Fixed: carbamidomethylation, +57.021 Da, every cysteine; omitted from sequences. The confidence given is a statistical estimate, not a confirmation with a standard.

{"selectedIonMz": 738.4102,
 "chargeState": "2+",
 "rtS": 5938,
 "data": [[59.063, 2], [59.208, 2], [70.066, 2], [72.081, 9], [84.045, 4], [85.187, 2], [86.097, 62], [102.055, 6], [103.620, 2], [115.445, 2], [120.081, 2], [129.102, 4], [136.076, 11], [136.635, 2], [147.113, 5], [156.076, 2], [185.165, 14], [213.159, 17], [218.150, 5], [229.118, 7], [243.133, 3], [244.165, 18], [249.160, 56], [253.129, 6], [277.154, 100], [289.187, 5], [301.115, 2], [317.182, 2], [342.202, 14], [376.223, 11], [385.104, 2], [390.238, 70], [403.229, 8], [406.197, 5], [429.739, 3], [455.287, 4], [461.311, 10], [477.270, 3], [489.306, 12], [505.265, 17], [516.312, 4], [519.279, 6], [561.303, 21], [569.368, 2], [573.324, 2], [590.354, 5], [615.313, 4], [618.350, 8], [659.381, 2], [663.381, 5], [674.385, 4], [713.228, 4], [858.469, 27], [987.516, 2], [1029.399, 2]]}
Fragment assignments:
y1 +K: 147.113
y2 +P: 244.165
y5 +PGY: 561.303
y6 +L: 674.385
y8 +PS: 858.469
y8^2+: 429.739
y9 +E: 987.516
b2 +IY: 277.154
b3 +L: 390.238
b4 +V: 489.306
b5 +E: 618.350
y1-H2O: 129.102
a2: 249.160
a4: 461.311
a5: 590.354
internal LV-CO: 185.165
internal LV: 213.159
internal VE: 229.118
internal LVE: 342.202
internal YLV: 376.223
internal YLVE: 505.265
internal PSLPGY: 615.313
immonium P: 70.066
immonium V: 72.081
immonium E-H2O: 84.045
immonium L/I: 86.097
immonium E: 102.055
immonium Y: 136.076
What it could be:
1. IYLVEPSLPGYPK: very high
Modifications: none | Theoretical neutral mass: 1474.8072 Da | Bond coverage: 8 of 12 | Protein's organism: Cryptococcus neoformans | Observed mass: 1474.806 Da | Residues whose order the peaks leave open: I1-Y2, P6-S7, P9-Y11

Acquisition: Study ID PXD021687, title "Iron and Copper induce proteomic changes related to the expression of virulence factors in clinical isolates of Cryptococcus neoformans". The origin of the sample is Cryptococcus neoformans VNI. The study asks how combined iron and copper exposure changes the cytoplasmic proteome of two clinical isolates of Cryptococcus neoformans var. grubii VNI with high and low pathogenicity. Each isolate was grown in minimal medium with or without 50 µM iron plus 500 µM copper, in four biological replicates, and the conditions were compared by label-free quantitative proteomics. Cells were broken by bead beating in lysis buffer and the cytoplasmic extract was cleaned on a concentrator gel. Proteins were reduced, alkylated and digested in-gel with trypsin. Label-free nanoLC-MS/MS was run on an EASY-nLC1000 with a Q Exactive HF. The peptides result from digestion with trypsin. Note that the instrument was Q Exactive HF.